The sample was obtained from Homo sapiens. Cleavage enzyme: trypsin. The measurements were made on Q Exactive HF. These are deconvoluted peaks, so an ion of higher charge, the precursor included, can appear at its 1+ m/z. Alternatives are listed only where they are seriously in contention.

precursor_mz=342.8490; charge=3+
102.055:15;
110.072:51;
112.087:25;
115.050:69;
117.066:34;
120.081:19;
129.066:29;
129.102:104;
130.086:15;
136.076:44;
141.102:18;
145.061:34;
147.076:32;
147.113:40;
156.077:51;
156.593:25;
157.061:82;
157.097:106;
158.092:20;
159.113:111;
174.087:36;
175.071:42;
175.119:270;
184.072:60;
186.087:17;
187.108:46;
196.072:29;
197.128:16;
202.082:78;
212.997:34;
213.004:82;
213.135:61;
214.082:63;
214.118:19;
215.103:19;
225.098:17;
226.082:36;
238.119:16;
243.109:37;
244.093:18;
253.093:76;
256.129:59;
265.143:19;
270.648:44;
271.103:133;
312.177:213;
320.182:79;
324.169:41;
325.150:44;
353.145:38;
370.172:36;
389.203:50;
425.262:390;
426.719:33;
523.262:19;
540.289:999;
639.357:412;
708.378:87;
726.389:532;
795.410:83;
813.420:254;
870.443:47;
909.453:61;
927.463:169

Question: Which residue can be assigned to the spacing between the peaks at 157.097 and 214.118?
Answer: The gap comes to 57.021. The residue that fits is glycine (G), residue mass 57.021.

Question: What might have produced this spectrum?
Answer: VGGSSVDLHR [0.99]

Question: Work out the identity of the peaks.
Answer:
H immonium: 110.072
R-NH3 immonium: 112.087
int. GG: 115.050
int. GS-CO: 117.066
a2+: 129.102
int. GS: 145.061
int. SS-CO: 147.076
y2++: 156.593
int. SS-H2O: 157.061
b2+: 157.097
y1-NH3+: 158.092
int. SV-CO: 159.113
int. SS: 175.071
y1+: 175.119
int. GGS-H2O: 184.072
int. SV: 187.108
int. GGS: 202.082
y3++: 213.135
b3+: 214.118
int. VD: 215.103
y4++: 270.648
y2+: 312.177
y5++: 320.182
b5-H2O+: 370.172
y3+: 425.262
y4-NH3+: 523.262
y4+: 540.289
y5+: 639.357
y6-H2O+: 708.378
y6+: 726.389
y7-H2O+: 795.410
y7+: 813.420
y8+: 870.443
y9-H2O+: 909.453
y9+: 927.463

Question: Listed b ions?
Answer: b2 and b3.

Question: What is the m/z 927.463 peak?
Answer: m/z: 927.463 | Ion: y9+ | Description: the last 9 residues (GGSSVDLHR), charge 1+

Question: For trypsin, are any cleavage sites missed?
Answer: Zero.